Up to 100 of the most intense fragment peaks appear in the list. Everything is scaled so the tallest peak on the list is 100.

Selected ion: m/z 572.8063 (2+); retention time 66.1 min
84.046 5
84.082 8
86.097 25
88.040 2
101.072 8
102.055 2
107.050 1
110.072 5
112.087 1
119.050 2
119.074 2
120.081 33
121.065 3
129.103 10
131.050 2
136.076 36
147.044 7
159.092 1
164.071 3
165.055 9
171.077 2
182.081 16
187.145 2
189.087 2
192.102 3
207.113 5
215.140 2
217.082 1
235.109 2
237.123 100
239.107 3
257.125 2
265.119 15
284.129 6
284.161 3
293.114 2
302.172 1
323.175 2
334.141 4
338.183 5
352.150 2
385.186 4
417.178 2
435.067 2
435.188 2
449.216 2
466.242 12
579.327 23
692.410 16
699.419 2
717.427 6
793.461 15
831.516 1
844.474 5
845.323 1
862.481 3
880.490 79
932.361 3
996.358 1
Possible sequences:
1. TYSTLLQRY, probability 99%
Mods: none; Theoretical neutral mass: 1143.5924 Da; Cleavages seen: 7 of 8; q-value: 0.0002; Source protein: Protein FAM193A (FAM193A, P78312); Residues: 110-118; Observed mass: 1143.598 Da; Stretches of unproven order: T1-Y2
Annotation:
m/z 182.08: y1+
m/z 338.18: y2+
m/z 466.24: y3+
m/z 579.33: y4+
m/z 692.41: y5+
m/z 793.46: y6+
m/z 880.49: y7+
m/z 265.12: b2+
m/z 352.15: b3+
m/z 164.07: y1-H2O+
m/z 449.22: y3-NH3+
m/z 862.48: y7-H2O+
m/z 334.14: b3-H2O+
m/z 435.19: b4-H2O+
m/z 237.12: a2+
m/z 171.08: internal ST-H2O
m/z 187.15: internal TL-CO
m/z 189.09: internal ST
m/z 215.14: internal TL
m/z 284.16: internal STL-H2O
m/z 302.17: internal STL
m/z 84.05: immonium Q-NH3
m/z 86.10: immonium L/I
m/z 101.07: immonium Q
m/z 112.09: immonium R-NH3
m/z 136.08: immonium Y

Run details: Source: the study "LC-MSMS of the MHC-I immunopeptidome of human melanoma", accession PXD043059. The biological source of the sample is Homo sapiens. Sample details: extract: MHC class I immunoprecipitated peptides. These peptides were analyzed without prior protease digestion. Analysis was carried out on orbitrap.